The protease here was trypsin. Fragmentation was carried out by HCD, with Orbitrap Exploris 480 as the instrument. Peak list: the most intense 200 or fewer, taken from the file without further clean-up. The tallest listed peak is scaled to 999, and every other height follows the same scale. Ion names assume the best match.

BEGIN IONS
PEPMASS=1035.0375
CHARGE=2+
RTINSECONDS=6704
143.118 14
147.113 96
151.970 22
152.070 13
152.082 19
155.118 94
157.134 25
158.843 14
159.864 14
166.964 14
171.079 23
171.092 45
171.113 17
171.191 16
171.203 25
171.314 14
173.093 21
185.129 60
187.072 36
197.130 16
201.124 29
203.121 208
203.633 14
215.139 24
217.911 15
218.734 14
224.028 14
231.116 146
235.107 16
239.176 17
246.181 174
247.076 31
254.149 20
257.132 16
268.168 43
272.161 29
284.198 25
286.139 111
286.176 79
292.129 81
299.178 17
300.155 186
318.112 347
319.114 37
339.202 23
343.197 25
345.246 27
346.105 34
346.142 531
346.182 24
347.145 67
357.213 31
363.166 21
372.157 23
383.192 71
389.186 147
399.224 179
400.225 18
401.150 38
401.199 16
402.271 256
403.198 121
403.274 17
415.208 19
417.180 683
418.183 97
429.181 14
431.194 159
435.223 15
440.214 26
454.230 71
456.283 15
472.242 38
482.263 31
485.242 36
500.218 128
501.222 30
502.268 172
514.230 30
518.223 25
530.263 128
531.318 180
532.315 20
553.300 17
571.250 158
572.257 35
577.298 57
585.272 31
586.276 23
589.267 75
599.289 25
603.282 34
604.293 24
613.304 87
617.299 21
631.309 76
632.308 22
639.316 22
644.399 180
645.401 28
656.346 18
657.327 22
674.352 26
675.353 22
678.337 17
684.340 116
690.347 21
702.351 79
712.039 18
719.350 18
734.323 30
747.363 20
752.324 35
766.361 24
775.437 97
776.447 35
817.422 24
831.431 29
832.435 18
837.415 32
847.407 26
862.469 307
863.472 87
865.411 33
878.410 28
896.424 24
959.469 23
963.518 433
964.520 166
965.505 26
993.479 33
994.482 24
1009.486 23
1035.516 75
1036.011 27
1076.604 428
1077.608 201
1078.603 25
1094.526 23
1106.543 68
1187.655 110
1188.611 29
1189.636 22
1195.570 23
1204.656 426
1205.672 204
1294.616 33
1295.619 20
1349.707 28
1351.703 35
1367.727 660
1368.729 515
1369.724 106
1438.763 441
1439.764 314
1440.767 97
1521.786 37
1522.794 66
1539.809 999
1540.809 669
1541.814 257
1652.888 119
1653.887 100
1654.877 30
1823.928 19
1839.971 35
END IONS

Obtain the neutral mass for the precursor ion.
With 1.00728 as the proton mass, (m/z − 1.00728) × 2 = 2068.060 Da.

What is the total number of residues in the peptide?
Its length is 19 residues.

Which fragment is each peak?
147.113  y1 +K
246.181  y2 +V
345.246  y3 +V
402.271  y4 +G
531.318  y5 +E
644.399  y6 +L
775.437  y7 +M
862.469  y8 +S
963.518  y9 +T
482.263  y9++
1076.604  y10 +L
1204.656  y11 +Q
1367.727  y12 +Y
1438.763  y13 +A
1539.809  y14 +T
1652.888  y15 +I
231.116  b2 +VM
346.142  b3 +D
417.180  b4 +A
530.263  b5 +I
631.309  b6 +T
702.351  b7 +A
865.411  b8 +Y
993.479  b9 +Q
1106.543  b10 +L
1294.616  b12 +TS
1349.707  y12-H2O
1521.786  y14-H2O
1522.794  y14-NH3
613.304  b6-H2O
684.340  b7-H2O
847.407  b8-H2O
203.121  a2
389.186  a4
502.268  a5
674.352  a7
837.415  a8
157.134  internal AI-CO
173.093  internal TA
185.129  internal AI
187.072  internal DA
197.130  internal IT-H2O
215.139  internal IT
235.107  internal AY
247.076  internal MD
286.139  internal EGV
286.176  internal AIT
292.129  internal YQ
300.155  internal DAI
318.112  internal MDA
343.197  internal QLT
357.213  internal AITA
363.166  internal AYQ
399.224  internal LEGV
431.194  internal MDAI
319.114  internal MDA M+1
347.145  b3 M+1
400.225  internal LEGV M+1
403.274  y4 M+1
418.183  b4 M+1
632.308  b6 M+1
645.401  y6 M+1
675.353  a7 M+1
776.447  y7 M+1
863.472  y8 M+1
964.520  y9 M+1
994.482  b9 M+1
1077.608  y10 M+1
1078.603  y10 M+2
1295.619  b12 M+1
1368.729  y12 M+1
1369.724  y12 M+2
1439.764  y13 M+1
1440.767  y13 M+2
1540.809  y14 M+1
1541.814  y14 M+2
1653.887  y15 M+1
1654.877  y15 M+2

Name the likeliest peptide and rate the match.
VMDAITAYQLTSMLEGVVK
Match confidence: confident

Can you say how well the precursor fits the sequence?
The calculated m/z is 1035.0365, so the error is +1.0 ppm.

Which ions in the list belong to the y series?
y1, y2, y3, y4, y5, y6, y7, y8, y9, y10, y11, y12, y13, y14 and y15.